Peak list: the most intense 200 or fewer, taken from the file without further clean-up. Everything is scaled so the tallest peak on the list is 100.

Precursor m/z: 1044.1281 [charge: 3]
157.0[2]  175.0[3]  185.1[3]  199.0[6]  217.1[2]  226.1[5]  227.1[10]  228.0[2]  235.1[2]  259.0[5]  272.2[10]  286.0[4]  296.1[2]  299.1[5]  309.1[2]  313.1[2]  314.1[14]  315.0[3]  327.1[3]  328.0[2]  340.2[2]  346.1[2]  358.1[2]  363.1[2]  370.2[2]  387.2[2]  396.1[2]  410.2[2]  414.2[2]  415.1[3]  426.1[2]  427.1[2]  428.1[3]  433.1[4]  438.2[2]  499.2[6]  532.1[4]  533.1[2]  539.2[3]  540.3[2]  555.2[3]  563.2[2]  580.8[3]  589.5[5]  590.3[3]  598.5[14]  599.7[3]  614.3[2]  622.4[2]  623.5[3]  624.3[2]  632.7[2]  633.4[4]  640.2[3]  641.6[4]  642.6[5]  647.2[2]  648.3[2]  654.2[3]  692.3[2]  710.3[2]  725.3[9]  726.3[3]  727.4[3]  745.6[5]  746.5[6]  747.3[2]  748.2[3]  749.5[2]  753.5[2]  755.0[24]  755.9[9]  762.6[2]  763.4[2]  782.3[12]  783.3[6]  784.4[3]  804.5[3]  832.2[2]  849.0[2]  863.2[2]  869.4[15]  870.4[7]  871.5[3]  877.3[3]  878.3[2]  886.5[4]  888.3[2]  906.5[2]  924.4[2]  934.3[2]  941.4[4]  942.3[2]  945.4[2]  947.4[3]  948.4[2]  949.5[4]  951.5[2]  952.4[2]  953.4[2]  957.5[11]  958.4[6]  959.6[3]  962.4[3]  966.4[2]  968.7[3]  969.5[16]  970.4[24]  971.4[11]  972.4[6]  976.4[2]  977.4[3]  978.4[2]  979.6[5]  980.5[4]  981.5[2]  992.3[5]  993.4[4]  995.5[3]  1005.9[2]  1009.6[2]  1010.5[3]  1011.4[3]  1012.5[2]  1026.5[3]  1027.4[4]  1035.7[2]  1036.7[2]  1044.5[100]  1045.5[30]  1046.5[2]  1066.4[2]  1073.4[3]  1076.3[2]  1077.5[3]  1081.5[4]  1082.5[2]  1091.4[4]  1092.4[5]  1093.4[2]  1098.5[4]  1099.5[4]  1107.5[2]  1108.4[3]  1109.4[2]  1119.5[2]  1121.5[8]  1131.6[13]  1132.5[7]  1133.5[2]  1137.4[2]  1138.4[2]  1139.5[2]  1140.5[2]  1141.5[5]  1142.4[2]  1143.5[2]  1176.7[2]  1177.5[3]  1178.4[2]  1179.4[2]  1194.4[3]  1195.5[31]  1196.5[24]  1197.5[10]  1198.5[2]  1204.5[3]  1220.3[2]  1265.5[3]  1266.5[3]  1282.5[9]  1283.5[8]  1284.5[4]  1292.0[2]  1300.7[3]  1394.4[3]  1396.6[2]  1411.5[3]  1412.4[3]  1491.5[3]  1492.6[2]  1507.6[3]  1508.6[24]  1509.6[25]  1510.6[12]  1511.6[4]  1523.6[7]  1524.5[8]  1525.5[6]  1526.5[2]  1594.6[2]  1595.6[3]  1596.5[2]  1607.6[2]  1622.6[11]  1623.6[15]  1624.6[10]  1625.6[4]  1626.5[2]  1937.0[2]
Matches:
1) SSEEVDGQHPAQEEVPESPQTSGPEAENR(+10) - 99%
Modified residues: a heavy SILAC label on R29
Chemical formula: C120[13C]6H194N34[15N]4O55
Monoisotopic mass: 3129.3634 Da
Share of listed intensity explained: 38%
Cleavages seen: 23 of 28
Taxon: Homo sapiens
Neutral mass: 3129.362 Da
Fragment ions: 1195.5: y11, 1509.6: y14 13C, 970.4: y9, 1508.6: y14, 755.0: y14(2+), 1196.5: y11 13C, 969.5: b9, 869.4: y8, 598.5: y11(2+), 1131.6: b21(2+), 782.3: y7, 1622.6: b15, 971.4: y9 13C, 725.3: y6, 1282.5: y12, 1524.5: b14 13C, 1283.5: y12 13C, 1523.6: b14, 870.4: y8 13C, 783.3: y7 13C, 499.2: y4, 299.1: y2, 633.4: b12(2+), 941.4: a9, 1098.5: y10, 433.1: b4, 286.0: b3-H2O, 532.1: b5, 185.1: y1, 175.0: b2, 428.1: y3, 726.3: y6 13C, 1411.5: y13, 415.1: b4-H2O, 968.7: b18(2+), 1177.5: y11-H2O, 1265.5: b12, 804.5: y15(2+), 1178.4: y11-H2O 13C, 953.4: y9-NH3, 647.2: b6, 1137.4: b11, 1138.4: b11 13C, 363.1: y6(2+), 1119.5: b11-H2O, 157.0: b2-H2O, 832.2: b8, 1066.4: b10, 410.2: y3-H2O

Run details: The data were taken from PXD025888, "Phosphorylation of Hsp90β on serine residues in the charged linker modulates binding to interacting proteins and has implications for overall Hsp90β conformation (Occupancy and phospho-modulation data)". The sample comes from Homo sapiens. Measured on Orbitrap Fusion. MS2 resolution: low (0.5 m/z tolerance).